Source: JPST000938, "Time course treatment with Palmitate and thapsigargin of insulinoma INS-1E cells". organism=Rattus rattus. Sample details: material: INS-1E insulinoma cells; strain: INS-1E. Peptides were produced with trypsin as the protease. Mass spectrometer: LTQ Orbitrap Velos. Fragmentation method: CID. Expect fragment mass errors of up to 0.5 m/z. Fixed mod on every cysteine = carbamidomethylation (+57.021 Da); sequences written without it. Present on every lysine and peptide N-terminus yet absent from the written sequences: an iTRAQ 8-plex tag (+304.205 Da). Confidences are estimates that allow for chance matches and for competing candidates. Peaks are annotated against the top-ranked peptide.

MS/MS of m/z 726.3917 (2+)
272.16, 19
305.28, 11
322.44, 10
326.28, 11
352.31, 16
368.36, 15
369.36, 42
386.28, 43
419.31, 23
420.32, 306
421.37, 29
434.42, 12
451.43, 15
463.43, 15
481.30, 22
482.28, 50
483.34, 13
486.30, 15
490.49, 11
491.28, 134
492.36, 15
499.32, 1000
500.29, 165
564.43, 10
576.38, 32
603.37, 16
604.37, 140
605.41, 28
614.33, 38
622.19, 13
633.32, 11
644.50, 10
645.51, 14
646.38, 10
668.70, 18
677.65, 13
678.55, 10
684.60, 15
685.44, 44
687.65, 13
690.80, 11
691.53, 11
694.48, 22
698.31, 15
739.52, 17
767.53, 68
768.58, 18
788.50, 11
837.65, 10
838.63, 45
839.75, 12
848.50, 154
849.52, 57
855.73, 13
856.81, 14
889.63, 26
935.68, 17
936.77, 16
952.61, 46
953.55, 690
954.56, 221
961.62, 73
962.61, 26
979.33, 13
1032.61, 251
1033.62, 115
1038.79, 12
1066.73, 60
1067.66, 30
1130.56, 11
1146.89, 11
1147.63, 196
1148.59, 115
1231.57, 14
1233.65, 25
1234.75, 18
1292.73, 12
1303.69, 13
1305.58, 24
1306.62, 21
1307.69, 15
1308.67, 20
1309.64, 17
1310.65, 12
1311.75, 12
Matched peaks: {"y3 +PNR": 386.28, "y4 +L": 499.32, "y5 +D": 614.33, "y6 +A": 685.44, "y7 +Y": 848.50, "y8 +I": 961.62, "y9 +A": 1032.61, "b1 +D": 420.32, "b2 +A": 491.28, "b3 +I": 604.37, "b4 +Y": 767.53, "b5 +A": 838.63, "b6 +D": 953.55, "b7 +L": 1066.73, "y3-NH3": 369.36, "y4-NH3": 482.28, "a3": 576.38, "b1 isotope": 421.37, "y4-NH3 isotope": 483.34, "b2 isotope": 492.36, "y4 isotope": 500.29, "b3 isotope": 605.41, "b4 isotope": 768.58, "b5 isotope": 839.75, "y7 isotope": 849.52, "b6 isotope": 954.56, "y8 isotope": 962.61, "y9 isotope": 1033.62, "b7 isotope": 1067.66}
Call: DAIYADLPNR (prob. 99%)
PTMs: only the fixed ones
Chemical formula: C57[13C]7H102N17[15N]O20
Calculated mass: 1450.7723 Da
Mass error: -2.4 ppm
Cleavages seen: 7 of 9
Source protein: Phosphoacetylglucosamine mutase (Pgm3, A6I1U8)
Residues: 441-450
Precursor neutral mass: 1450.769 Da
Termini: one end was not made by the enzyme